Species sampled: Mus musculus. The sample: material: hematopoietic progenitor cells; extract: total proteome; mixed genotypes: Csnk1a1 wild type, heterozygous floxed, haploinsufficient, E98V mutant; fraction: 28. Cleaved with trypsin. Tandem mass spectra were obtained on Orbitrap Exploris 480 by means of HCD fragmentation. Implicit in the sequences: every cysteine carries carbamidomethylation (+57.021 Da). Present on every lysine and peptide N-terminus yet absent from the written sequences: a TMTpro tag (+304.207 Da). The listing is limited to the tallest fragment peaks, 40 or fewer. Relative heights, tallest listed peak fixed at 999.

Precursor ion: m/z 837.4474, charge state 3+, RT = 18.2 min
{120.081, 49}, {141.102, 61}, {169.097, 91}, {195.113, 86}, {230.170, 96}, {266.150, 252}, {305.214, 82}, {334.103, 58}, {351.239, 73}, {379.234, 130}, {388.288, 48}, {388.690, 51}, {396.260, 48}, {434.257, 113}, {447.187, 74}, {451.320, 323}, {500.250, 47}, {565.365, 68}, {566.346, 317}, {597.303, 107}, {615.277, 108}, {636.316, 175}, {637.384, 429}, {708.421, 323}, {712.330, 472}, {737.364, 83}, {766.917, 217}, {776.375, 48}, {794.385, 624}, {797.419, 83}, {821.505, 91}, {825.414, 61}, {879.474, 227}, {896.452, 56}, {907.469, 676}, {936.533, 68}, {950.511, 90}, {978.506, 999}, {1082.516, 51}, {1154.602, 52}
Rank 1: ESDTGLAPPALW[+31.9898]DLAADK
Conf.: strong
Molecular formula: C99[13C]14H178N22[15N]4O37 | Monoisotopic mass: 2509.3197 Da | Error: +0.3 ppm | Bonds covered: 13 of 17 | Species: Mus musculus
Fragment annotation: 141.102 (AP-CO internal), 169.097 (AP internal), 195.113 (PP internal), 266.150 (APP internal), 305.214 (intact tag), 334.103 (W[+31.9898]D internal), 379.234 (LAPP internal), 434.257 (b1), 447.187 (LW[+31.9898]D internal), 451.320 (y1), 500.250 (PALW[+31.9898] internal), 566.346 (y2), 597.303 (PPALW[+31.9898] internal), 615.277 (PALW[+31.9898]D internal), 636.316 (b3), 637.384 (y3), 708.421 (y4), 712.330 (PPALW[+31.9898]D internal), 737.364 (b4), 766.917 (y11^2), 776.375 (b5-H2O), 794.385 (b5), 821.505 (y5), 879.474 (a6), 907.469 (b6), 936.533 (y6), 950.511 (a7), 978.506 (b7), 1154.602 (y7)